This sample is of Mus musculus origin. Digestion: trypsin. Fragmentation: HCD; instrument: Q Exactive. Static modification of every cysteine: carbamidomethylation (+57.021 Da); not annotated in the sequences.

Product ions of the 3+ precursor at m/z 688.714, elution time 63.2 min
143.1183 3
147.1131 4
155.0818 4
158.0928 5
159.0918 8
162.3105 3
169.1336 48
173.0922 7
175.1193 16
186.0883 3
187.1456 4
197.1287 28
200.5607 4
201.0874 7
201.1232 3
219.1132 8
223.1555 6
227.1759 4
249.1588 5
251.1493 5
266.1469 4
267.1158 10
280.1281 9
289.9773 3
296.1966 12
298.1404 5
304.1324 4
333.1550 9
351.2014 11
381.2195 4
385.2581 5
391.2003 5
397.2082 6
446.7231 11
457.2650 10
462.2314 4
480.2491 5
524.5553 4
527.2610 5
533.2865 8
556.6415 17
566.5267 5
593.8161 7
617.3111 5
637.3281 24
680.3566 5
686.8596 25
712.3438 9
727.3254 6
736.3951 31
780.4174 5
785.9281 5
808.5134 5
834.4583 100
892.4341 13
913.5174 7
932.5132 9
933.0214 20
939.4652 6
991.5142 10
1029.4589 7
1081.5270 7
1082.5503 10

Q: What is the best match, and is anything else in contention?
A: {"EAPVPVVVSSADGDTVRPLR": "99%"}

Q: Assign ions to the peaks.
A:
175.1193 y1
385.2581 y3
913.5174 y8
457.2650 y8(2+)
593.8161 y11(2+)
637.3281 y12(2+)
686.8596 y13(2+)
736.3951 y14(2+)
785.9281 y15(2+)
834.4583 y16(2+)
932.5132 y18(2+)
201.0874 b2
298.1404 b3
397.2082 b4
158.0928 y1-NH3
1082.5503 y10-NH3
280.1281 b3-H2O
173.0922 a2
169.1336 internal-PV-CO
197.1287 internal-PV
201.1232 internal-TV
296.1966 internal-VPV
933.0214 y18(2+) 13C

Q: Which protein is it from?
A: Serine/threonine-protein kinase LMTK3 (Lmtk3, Q5XJV6), residues 1272 to 1291.

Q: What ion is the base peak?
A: The peak at m/z 834.4583 comes from y16(2+), that is, the last 16 residues (PVVVSSADGDTVRPLR), charge 2+.